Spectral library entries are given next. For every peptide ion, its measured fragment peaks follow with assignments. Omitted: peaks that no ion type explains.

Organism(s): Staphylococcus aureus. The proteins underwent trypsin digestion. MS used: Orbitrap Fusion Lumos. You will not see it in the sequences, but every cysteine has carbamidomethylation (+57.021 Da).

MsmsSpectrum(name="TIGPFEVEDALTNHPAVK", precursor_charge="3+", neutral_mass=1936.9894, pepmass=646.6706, m_z=[187.144, 1194.618, 1065.575, 1293.700, 766.429, 1723.889, 414.273, 933.511, 215.139, 155.081, 879.507, 431.195, 950.549, 1048.542, 1422.734, 374.171, 120.081, 665.376, 217.136, 147.113, 127.086, 302.151, 245.129, 129.102, 711.866, 785.404, 551.340, 246.181, 130.085, 110.071], y=[1000, 712, 363, 352, 345, 305, 214, 173, 162, 148, 148, 127, 110, 104, 103, 97, 95, 83, 77, 75, 64, 59, 58, 55, 50, 44, 41, 40, 40, 26], assignment=["a2", "y11", "y10", "y12", "y7", "y16", "y4", "y9-NH3", "b2", "int GP", "y8", "int GPFE", "y9", "y10-NH3", "y13", "int PFE", "F immonium", "y6", "int PF-CO", "y1", "int GP-CO", "int GPF", "int PF", "y1-H2O", "y13^2", "y14^2", "y5", "y2", "y1-NH3", "H immonium"])
Est. probability: 0.99

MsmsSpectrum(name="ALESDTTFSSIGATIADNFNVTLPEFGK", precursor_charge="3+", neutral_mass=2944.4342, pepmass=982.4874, m_z=[577.298, 791.429, 351.201, 1451.723, 1004.531, 690.382, 185.127, 157.132, 890.498, 227.101, 1363.643, 204.133, 847.390, 374.170, 1380.691, 1021.455, 559.284, 1265.658, 480.244, 700.316, 718.329, 314.170, 952.431, 1134.551, 120.080, 617.280, 865.396, 1151.612, 262.117, 1564.801, 516.225, 462.233, 934.418, 1209.544, 431.192, 129.101, 199.106, 147.112], y=[1000, 254, 212, 158, 156, 140, 109, 106, 95, 81, 80, 67, 66, 65, 58, 57, 53, 50, 49, 48, 43, 43, 40, 37, 36, 34, 28, 26, 26, 25, 23, 23, 22, 22, 21, 20, 20, 19], assignment=["y5", "y7", "y3", "y13", "y9", "y6", "b2", "a2", "y8", "int PE", "b14-H2O", "y2", "b8-H2O", "int PEF", "y12", "b10-H2O", "y5-H2O", "y11", "y4", "b7-H2O", "b7", "b3", "b9", "b11-H2O", "F immonium", "b6", "b8", "y10", "int NF", "y14", "b5", "y4-H2O", "b9-H2O", "b12", "int PEFG", "y1-H2O", "int PE-CO", "y1"])
Est. probability: 0.99

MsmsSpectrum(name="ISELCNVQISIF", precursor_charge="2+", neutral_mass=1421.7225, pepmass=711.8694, m_z=[816.390, 717.323, 173.129, 201.123, 944.447, 788.394, 927.423, 120.081, 166.086, 330.166, 312.156, 799.364, 279.171, 1126.554, 374.150, 700.295, 798.379, 603.280, 183.113, 443.251, 926.439, 502.207, 455.262, 490.198], y=[1000, 639, 532, 490, 471, 419, 330, 313, 311, 303, 296, 293, 219, 204, 203, 179, 142, 131, 125, 123, 120, 114, 102, 98], assignment=["b7", "b6", "a2", "b2", "b8", "a7", "b8-NH3", "F immonium", "y1", "b3", "b3-H2O", "b7-NH3", "y2", "b10-H2O", "int CNV", "b6-NH3", "b7-H2O", "b5", "b2-H2O", "b4", "b8-H2O", "int CNVQ", "int NVQI", "int SELC"])
Est. probability: 0.99